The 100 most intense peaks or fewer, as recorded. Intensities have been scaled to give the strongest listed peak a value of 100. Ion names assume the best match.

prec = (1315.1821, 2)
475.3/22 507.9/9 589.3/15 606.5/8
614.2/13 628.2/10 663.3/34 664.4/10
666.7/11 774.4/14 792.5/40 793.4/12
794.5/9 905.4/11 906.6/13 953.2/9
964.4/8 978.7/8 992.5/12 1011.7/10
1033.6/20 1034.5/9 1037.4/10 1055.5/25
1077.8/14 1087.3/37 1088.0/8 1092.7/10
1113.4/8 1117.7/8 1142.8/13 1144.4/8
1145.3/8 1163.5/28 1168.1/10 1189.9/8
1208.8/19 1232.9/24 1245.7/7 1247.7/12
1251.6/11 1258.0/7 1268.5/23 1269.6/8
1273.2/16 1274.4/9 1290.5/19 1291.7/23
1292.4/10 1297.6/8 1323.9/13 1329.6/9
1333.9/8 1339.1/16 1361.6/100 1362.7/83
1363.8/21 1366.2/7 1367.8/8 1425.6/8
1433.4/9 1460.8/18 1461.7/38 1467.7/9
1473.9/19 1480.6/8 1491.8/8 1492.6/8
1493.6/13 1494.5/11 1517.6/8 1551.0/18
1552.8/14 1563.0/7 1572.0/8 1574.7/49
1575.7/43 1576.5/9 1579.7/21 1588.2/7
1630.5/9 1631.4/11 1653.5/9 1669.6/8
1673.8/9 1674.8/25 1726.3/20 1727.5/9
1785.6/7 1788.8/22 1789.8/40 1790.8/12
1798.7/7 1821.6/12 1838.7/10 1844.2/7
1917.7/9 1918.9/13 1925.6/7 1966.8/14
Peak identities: 475.3 [y2]; 589.3 [y3-NH3]; 606.5 [y3]; 663.3 [y4]; 664.4 [y4 13C]; 774.4 [y5-H2O]; 792.5 [y5]; 793.4 [y5 13C]; 905.4 [y6]; 1033.6 [y7]; 1034.5 [y7 13C]; 1037.4 [b10-H2O]; 1055.5 [b10]; 1087.3 [y18++]; 1144.4 [y8-H2O]; 1268.5 [b12]; 1269.6 [b12 13C]; 1290.5 [y9]; 1361.6 [y10]; 1362.7 [y10 13C]; 1460.8 [y11]; 1467.7 [b14]; 1574.7 [y12]; 1575.7 [y12 13C]; 1673.8 [y13]; 1788.8 [y14]; 1917.7 [y15]; 1966.8 [b18]
Matches:
1. ITLEGPTEDVNVAQEQIEGMVK(+229.16) - 0.99
Modified residues: a TMT 6/10/11-plex tag on K22 | Monoisotopic mass: 2628.3519 Da | Precursor mass error: -0.9 ppm | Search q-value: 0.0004 | Precursor neutral mass: 2628.350 Da

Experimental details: The biological material was derived from Homo sapiens. Experimental condition: strain: HEK293T; material: cells; extract: streptavidin pull-down of biotinylated proteins; mixed conditions: BioID2 alone, BioID2-polyGP, -polyGA, -polyPA, -polyGR, -polyPR, pools. enzyme=trypsin. Recorded with CID fragmentation (instrument: Orbitrap Fusion Lumos). Fragment masses are of low resolution, good to about 0.5 m/z.